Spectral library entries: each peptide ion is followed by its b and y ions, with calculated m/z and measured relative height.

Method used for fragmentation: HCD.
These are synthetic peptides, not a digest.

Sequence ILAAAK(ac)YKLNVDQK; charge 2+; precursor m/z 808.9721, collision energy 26
[147.113,8] = y1
[227.175,33] = b2
[275.171,58] = y2
[298.213,38] = b3
[369.250,10] = b4
[390.198,23] = y3
[440.287,6] = b5
[489.267,9] = y4
[603.310,12] = y5
[610.392,22] = b6
[624.851,12] = y10++
[660.370,47] = y11++
[695.888,100] = y12++
[716.394,31] = y6
[752.430,29] = y13++
[773.456,10] = b7
[844.489,35] = y7
[1007.552,45] = y8
[1014.635,20] = b9
[1128.678,10] = b10
[1177.658,37] = y9
[1227.746,22] = b11
[1248.695,46] = y10
[1319.732,32] = y11
[1342.773,64] = b12
[1390.769,30] = y12

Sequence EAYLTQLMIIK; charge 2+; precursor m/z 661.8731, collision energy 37
[147.113,65] = y1
[201.087,100] = b2
[260.197,54] = y2
[364.150,28] = b3
[373.281,33] = y3
[504.321,46] = y4
[617.405,33] = y5
[745.464,24] = y6
[846.512,74] = y7
[959.596,20] = y8
[1122.659,9] = y9

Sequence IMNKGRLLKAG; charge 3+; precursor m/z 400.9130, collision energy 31
[147.076,13] = y2
[245.132,5] = b2
[275.171,14] = y3
[350.700,2] = b6++
[357.735,5] = y7++
[388.255,4] = y4
[407.242,4] = b7++
[421.782,22] = y8++
[478.804,79] = y9++
[527.831,3] = b9++
[544.324,100] = y10++
[657.441,1] = y6
[700.392,2] = b6
[714.462,27] = y7
[813.476,12] = b7
[842.557,11] = y8
[956.600,5] = y9

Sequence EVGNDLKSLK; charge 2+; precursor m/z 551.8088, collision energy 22
[147.113,17] = y1
[229.118,25] = b2
[260.197,5] = y2
[286.140,1] = b3
[347.229,27] = y3
[409.243,3] = y7++
[437.753,27] = y8++
[487.287,12] = y9++
[756.389,4] = b7
[817.478,8] = y7
[874.499,100] = y8
[956.505,5] = b9

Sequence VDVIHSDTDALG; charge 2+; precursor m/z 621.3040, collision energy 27
[189.123,23] = y2
[215.103,4] = b2
[260.160,1] = y3
[314.171,2] = b3
[491.727,17] = b9++
[527.246,14] = b10++
[564.314,4] = b5
[583.788,2] = b11++
[651.346,2] = b6
[766.373,3] = b7
[867.421,3] = b8
[982.448,23] = b9
[1053.485,100] = b10

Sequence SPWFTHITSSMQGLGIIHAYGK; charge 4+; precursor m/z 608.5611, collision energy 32
[147.113,14] = y1
[185.092,38] = b2
[204.134,25] = y2
[288.150,14] = y5++
[344.692,17] = y6++
[367.198,27] = y3
[371.171,11] = b3
[378.677,16] = b6++
[401.235,8] = y7++
[429.745,35] = y8++
[435.219,6] = b7++
[438.235,34] = y4
[485.743,12] = b8++
[486.287,5] = y9++
[514.798,20] = y10++
[518.240,4] = b4
[529.259,11] = b9++
[572.775,11] = b10++
[575.294,66] = y5
[578.827,10] = y11++
[604.986,3] = y17+++
[638.295,6] = b11++
[638.668,4] = y18+++
[644.348,8] = y12++
[665.337,3] = b18+++
[687.691,10] = y19+++
[688.378,81] = y6
[730.835,18] = b13++
[749.717,14] = y20+++
[756.346,19] = b6
[781.903,24] = y15++
[782.068,2] = y21+++
[787.377,4] = b14++
[801.462,14] = y7
[815.888,3] = b15++
[838.445,5] = y16++
[858.483,100] = y8
[869.430,7] = b7
[906.975,4] = y17++
[957.499,4] = y18++
[970.478,8] = b8
[971.567,10] = y9
[1028.589,38] = y10
[1057.510,5] = b9
[1144.542,7] = b10
[1156.647,5] = y11
[1275.583,4] = b11
[1287.688,1] = y12
[1460.663,2] = b13

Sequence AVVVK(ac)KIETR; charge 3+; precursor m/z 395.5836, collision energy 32
[171.113,33] = b2
[175.119,9] = y1
[270.181,21] = b3
[276.167,44] = y2
[323.698,4] = y5++
[369.250,13] = b4
[405.209,23] = y3
[408.751,93] = y6++
[458.285,61] = y7++
[507.819,40] = y8++
[518.293,60] = y4
[557.353,4] = y9++
[646.388,100] = y5
[816.494,78] = y6
[915.562,15] = y7

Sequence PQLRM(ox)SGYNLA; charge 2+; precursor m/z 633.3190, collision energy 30
[203.139,21] = y2
[226.119,5] = b2
[317.182,4] = y3
[339.203,2] = b3
[393.700,2] = b7++
[475.232,15] = b8++
[495.304,4] = b4
[532.253,100] = b9++
[588.795,49] = b10++
[624.299,4] = y6
[642.339,4] = b5
[729.371,7] = b6
[786.393,11] = b7
[927.435,3] = y8
[949.456,26] = b8
[1063.499,45] = b9

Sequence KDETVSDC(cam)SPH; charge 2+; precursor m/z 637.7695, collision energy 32
[156.077,48] = y1
[244.129,24] = b2
[253.130,100] = y2
[340.162,14] = y3
[373.172,13] = b3
[474.219,5] = b4
[500.192,35] = y4
[573.288,22] = b5
[615.219,9] = y5
[660.320,5] = b6
[702.251,66] = y6
[775.347,16] = b7
[801.320,25] = y7
[902.367,28] = y8
[935.378,5] = b8
[1022.410,26] = b9
[1031.410,27] = y9
[1119.462,5] = b10
[1146.437,52] = y10

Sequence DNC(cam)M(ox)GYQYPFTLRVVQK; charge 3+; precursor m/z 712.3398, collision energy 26
[147.113,14] = y1
[230.077,14] = b2
[275.171,5] = y2
[374.240,3] = y3
[390.108,19] = b3
[495.808,2] = y8++
[537.143,6] = b4
[544.335,53] = y9++
[594.165,3] = b5
[625.866,43] = y10++
[629.409,3] = y5
[689.896,39] = y11++
[742.493,3] = y6
[771.427,29] = y12++
[799.938,100] = y13++
[843.541,4] = y7
[873.456,57] = y14++
[953.471,33] = y15++
[990.609,5] = y8
[1048.350,4] = b8
[1087.662,31] = y9
[1250.726,7] = y10

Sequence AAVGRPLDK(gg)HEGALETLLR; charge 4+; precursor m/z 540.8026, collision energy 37
[143.081,36] = b2
[175.119,46] = y1
[201.147,2] = y3++
[242.150,4] = b3
[288.203,26] = y2
[401.287,25] = y3
[455.272,4] = b5
[499.267,2] = y12+++
[502.335,61] = y4
[569.814,17] = y10++
[621.346,5] = y15+++
[631.377,49] = y5
[640.353,19] = y16+++
[644.841,10] = b11++
[673.376,46] = y17+++
[690.883,24] = y11++
[697.055,15] = y18+++
[708.871,14] = b13++
[744.461,28] = y6
[765.413,4] = b14++
[780.436,13] = b8
[815.499,18] = y7
[829.934,3] = b15++
[853.465,10] = y14++
[872.520,100] = y8
[960.026,4] = y16++
[1001.563,74] = y9
[1138.621,14] = y10

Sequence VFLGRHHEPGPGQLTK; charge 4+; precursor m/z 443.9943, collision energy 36
[147.113,77] = y1
[247.144,25] = b2
[248.160,72] = y2
[322.192,18] = y6++
[326.175,33] = b8+++
[361.245,45] = y3
[399.229,19] = y8++
[424.238,28] = b7++
[488.759,100] = b8++
[537.286,19] = b9++
[546.325,52] = y5
[565.796,74] = b10++
[573.351,25] = b5
[643.377,42] = y6
[700.399,38] = y7
[710.410,27] = b6
[797.452,60] = y8
[847.469,26] = b7
[976.511,31] = b8

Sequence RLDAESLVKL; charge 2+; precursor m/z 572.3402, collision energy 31
[132.102,2] = y1
[260.197,40] = y2
[336.669,2] = b6++
[359.265,6] = y3
[385.219,5] = b3
[559.381,2] = y5
[585.299,6] = b5
[672.331,22] = b6
[785.415,65] = b7
[884.484,100] = b8
[1012.579,3] = b9

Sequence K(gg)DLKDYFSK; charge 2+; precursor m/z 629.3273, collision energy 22
[147.113,42] = y1
[234.145,71] = y2
[358.172,63] = b2
[381.213,22] = y3
[471.256,22] = b3
[544.277,84] = y4
[556.275,56] = b8++
[599.351,11] = b4
[659.304,23] = y5
[714.378,100] = b5
[787.398,24] = y6
[877.441,25] = b6
[900.483,84] = y7
[1015.509,26] = y8
[1024.510,87] = b7
[1111.542,56] = b8